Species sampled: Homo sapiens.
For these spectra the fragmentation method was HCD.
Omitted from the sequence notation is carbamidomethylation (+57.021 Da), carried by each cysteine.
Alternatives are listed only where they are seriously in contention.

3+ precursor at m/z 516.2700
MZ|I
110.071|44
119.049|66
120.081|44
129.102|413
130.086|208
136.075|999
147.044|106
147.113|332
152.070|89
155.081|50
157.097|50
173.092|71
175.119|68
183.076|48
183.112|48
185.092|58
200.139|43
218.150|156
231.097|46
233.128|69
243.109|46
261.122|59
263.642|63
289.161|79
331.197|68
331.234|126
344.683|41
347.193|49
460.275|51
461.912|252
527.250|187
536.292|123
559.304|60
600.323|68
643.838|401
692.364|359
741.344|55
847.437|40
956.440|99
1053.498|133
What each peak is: 136.075: imm(Y), 129.102: y(1)-18, 643.838: y(12)(2+), 692.364: y(13)(2+), 147.113: y(1), 461.912: y(13)(3+), 130.086: y(1)-17, 218.150: y(2), 331.234: y(3), 536.292: y(10)(2+), 233.128: a(2), 600.323: y(11)(2+), 261.122: b(2), 185.092: PS internal, 157.097: PS-28 internal, 200.139: y(2)-18
Ranking: {"YPSQPRGDTVDLAK": 0.90}
PTMs: none
Elemental formula: C67H107N19O23
Precursor mass error: +6.1 ppm
Explained intensity: 69%
Backbone bonds with an ion: 7 of 13
From protein: Alpha-N-acetylglucosaminidase (NAGLU, P54802)
Species: Homo sapiens
Neutral mass: 1545.788 Da
Residues whose order the peaks leave open: P5-D11